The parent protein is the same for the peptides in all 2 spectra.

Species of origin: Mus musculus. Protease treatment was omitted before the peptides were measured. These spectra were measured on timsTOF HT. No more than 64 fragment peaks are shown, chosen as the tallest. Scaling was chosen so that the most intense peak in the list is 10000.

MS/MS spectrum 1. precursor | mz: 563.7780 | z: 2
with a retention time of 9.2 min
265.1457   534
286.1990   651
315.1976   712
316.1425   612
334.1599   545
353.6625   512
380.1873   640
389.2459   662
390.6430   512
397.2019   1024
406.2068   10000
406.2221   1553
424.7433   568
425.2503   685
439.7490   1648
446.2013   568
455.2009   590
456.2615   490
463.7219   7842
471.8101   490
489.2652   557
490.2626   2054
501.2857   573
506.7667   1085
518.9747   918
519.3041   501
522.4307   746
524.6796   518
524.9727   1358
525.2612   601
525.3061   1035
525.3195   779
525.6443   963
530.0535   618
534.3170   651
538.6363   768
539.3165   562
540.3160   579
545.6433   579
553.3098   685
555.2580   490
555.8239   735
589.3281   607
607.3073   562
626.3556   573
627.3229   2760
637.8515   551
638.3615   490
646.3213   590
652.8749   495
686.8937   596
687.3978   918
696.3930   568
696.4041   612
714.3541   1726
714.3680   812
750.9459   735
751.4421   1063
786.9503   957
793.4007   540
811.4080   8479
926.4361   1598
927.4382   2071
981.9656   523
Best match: SLDPSHRISD - 99%
Marked peaks: 334.1599 = y3, 490.2626 = y4, 627.3229 = y5, 714.3541 = y6, 811.4080 = y7, 406.2068 = y7 2+, 926.4361 = y8, 463.7219 = y8 2+, 793.4007 = b7, 397.2019 = b7 2+

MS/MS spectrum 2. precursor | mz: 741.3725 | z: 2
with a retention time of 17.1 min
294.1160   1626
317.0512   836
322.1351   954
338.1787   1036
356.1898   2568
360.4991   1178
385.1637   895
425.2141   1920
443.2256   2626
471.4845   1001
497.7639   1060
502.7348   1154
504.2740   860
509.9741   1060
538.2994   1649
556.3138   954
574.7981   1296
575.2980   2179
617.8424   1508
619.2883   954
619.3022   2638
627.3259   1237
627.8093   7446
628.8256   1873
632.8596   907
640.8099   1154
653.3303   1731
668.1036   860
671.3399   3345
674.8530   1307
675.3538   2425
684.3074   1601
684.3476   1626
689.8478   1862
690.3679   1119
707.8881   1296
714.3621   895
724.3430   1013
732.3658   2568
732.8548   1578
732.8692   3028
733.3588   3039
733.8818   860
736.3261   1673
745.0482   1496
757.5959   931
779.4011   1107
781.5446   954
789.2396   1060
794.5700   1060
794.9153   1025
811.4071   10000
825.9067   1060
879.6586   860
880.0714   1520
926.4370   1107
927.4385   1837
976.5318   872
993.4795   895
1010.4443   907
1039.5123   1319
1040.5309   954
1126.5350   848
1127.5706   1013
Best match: NLQSLDPSHRISD - 99%
Marked peaks: 627.3259 = y5, 714.3621 = y6, 811.4071 = y7, 926.4370 = y8, 1039.5123 = y9, 1126.5350 = y10, 627.8093 = y11 2+, 684.3476 = y12 2+, 356.1898 = b3, 443.2256 = b4, 556.3138 = b5, 671.3399 = b6, 574.7981 = b10 2+, 674.8530 = b12 2+, 619.2883 = y11-NH3 2+, 675.3538 = y12-H2O 2+, 338.1787 = b3-H2O, 425.2141 = b4-H2O, 538.2994 = b5-H2O, 653.3303 = b6-H2O, 732.3658 = prec-H2O 2+, 732.8548 = prec-NH3 2+, 732.8692 = prec-H2O 2+ isotope

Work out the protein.
Cholecystokinin (Cck, P09240).

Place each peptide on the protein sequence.
NLQSLDPSHRISD (82-94), SLDPSHRISD (85-94).

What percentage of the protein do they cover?
The sequence coverage is 13 of 115 residues, equal to 11%.